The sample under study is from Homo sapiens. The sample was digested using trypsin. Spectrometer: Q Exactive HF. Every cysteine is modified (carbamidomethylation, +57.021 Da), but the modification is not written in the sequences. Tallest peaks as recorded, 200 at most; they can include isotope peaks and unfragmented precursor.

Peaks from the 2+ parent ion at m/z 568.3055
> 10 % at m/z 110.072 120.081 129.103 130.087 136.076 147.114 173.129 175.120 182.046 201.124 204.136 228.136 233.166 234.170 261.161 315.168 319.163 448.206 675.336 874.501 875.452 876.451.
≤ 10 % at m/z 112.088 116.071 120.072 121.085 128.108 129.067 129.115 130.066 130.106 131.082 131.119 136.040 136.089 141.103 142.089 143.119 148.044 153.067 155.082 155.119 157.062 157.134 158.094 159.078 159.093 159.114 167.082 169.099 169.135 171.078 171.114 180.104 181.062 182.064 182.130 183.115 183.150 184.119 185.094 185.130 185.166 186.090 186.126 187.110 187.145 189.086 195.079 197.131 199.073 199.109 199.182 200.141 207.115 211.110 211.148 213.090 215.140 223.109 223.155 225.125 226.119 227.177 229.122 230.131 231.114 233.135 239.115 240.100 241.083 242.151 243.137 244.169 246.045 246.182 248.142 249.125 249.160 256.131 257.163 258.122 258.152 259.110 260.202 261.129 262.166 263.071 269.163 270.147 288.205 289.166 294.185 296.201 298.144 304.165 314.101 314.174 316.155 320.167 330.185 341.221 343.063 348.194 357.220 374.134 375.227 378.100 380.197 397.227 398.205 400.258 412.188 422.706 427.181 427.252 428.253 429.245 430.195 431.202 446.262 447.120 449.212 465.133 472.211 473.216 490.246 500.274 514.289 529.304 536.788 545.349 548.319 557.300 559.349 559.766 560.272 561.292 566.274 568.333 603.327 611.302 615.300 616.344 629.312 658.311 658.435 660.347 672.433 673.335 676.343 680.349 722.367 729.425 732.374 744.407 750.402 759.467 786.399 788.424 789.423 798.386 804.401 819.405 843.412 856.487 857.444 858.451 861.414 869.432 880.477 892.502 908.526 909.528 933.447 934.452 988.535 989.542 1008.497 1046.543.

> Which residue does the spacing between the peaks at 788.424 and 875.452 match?
That is a gap of 87.028, so it matches serine (S) (residue mass 87.032).

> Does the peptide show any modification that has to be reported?
No, none to report.

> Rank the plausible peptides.
FISLNIEDGK
Confidence: firm
Other possibilities: none close

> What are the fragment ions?
120.081 Imm-F, 233.166 a2, 875.452 y8, 876.451 y8 13C, 129.103 y1-H2O, 147.114 y1, 315.168 int(SLN), 201.124 int(IS), 448.206 y4, 204.136 y2, 675.336 y6, 319.163 y3, 261.161 b2, 173.129 int(IS-CO), 234.170 a2 13C, 228.136 int(LN), 130.087 y1-NH3, 200.141 int(LN-CO), 561.292 y5, 788.424 y7, 121.085 Imm-F 13C, 215.140 int(IE-CO), 430.195 y4-H2O, 428.253 int(ISLN), 183.115 int(IS-H2O), 348.194 b3, 225.125 int(IE-H2O), 330.185 b3-H2O, 676.343 y6 13C, 988.535 y9, 243.137 int(IE), 857.444 y8-H2O, 989.542 y9 13C, 858.451 y8-H2O 13C, 449.212 y4 13C, 658.311 y6-NH3, 320.167 y3 13C, 187.110 y2-NH3, 186.126 y2-H2O, 789.423 y7 13C, 262.166 b2 13C, 431.202 y4-H2O 13C, 341.221 int(LNI), 184.119 int(IS-H2O) 13C

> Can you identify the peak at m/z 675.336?
m/z 675.336, ion y6, the last 6 residues (NIEDGK), charge 1+.